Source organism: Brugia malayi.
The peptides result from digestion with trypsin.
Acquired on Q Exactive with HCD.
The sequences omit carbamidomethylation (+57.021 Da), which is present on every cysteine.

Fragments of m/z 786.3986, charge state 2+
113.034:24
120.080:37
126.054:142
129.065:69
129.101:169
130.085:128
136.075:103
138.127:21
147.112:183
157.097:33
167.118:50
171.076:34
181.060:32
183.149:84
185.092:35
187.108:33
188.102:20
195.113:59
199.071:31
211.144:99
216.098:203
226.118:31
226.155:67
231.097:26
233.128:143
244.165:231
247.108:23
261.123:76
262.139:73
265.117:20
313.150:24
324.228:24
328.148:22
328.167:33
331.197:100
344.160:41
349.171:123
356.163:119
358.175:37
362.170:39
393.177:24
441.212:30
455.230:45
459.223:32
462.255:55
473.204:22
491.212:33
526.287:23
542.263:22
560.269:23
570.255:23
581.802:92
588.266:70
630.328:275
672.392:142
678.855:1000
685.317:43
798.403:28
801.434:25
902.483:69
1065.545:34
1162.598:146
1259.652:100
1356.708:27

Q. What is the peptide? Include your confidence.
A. TNPPPYTEPLLSDK, near certain, 99%

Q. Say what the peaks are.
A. 129.101 = y1-H2O | 130.085 = y1-NH3 | 136.075 = imm Y | 147.112 = y1 | 167.118 = internal-PP-CO | 183.149 = internal-PL-CO | 188.102 = a2 | 195.113 = internal-PP | 199.071 = b2-NH3 | 211.144 = internal-PL | 216.098 = b2 | 231.097 = internal-TE | 233.128 = internal-PY-CO | 247.108 = internal-YT-H2O | 261.123 = internal-PY | 262.139 = y2 | 265.117 = internal-YT | 313.150 = b3 | 324.228 = internal-PLL | 328.148 = internal-TEP | 344.160 = internal-PYT-H2O | 349.171 = y3 | 358.175 = internal-PPY | 362.170 = internal-PYT | 393.177 = b4-NH3 | 455.230 = internal-PPPY | 459.223 = internal-PPYT | 462.255 = y4 | 491.212 = internal-PYTE | 526.287 = internal-PLLSD | 581.802 = y10 2+ | 588.266 = internal-PPYTE | 630.328 = y11 2+ | 672.392 = y6 | 678.855 = y12 2+ | 685.317 = internal-PPPYTE | 801.434 = y7 | 902.483 = y8 | 1065.545 = y9 | 1162.598 = y10 | 1259.652 = y11 | 1356.708 = y12

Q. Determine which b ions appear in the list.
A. b2 and b3.